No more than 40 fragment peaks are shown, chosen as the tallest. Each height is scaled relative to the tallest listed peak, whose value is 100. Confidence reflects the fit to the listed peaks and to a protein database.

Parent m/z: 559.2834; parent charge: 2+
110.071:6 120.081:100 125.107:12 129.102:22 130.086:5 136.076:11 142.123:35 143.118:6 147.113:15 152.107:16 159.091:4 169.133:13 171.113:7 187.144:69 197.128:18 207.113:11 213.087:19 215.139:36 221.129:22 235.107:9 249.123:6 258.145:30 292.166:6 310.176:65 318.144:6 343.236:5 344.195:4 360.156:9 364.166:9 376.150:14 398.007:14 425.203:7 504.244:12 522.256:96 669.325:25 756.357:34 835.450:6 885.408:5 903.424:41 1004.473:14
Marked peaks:
| m/z | ion |
|---|---|
| 120.081 | Imm-F |
| 129.102 | y1-H2O+ |
| 130.086 | y1-NH3+ |
| 136.076 | Imm-Y |
| 147.113 | y1+ |
| 187.144 | a2+ |
| 197.128 | b2-H2O+ |
| 207.113 | int FS-CO |
| 213.087 | int PD |
| 215.139 | b2+ |
| 221.129 | int TF-CO |
| 235.107 | int FS |
| 249.123 | int TF |
| 292.166 | y2-H2O+ |
| 310.176 | y2+ |
| 344.195 | b3-H2O+ |
| 360.156 | int FPD |
| 376.150 | int PDY |
| 425.203 | y3+ |
| 504.244 | y4-H2O+ |
| 522.256 | y4+ |
| 669.325 | y5+ |
| 756.357 | y6+ |
| 885.408 | y7-H2O+ |
| 903.424 | y7+ |
| 1004.473 | y8+ |
Candidates, best first:
1) LTFSFPDYK [almost certain, 99%]
Theoretical neutral mass: 1116.5492 Da
Intensity explained: 80%
Bond coverage: 8 of 8
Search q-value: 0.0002
Order taken from the database: none

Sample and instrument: Protein digestion was performed with trypsin. Instrument: Q Exactive (fragmentation by HCD).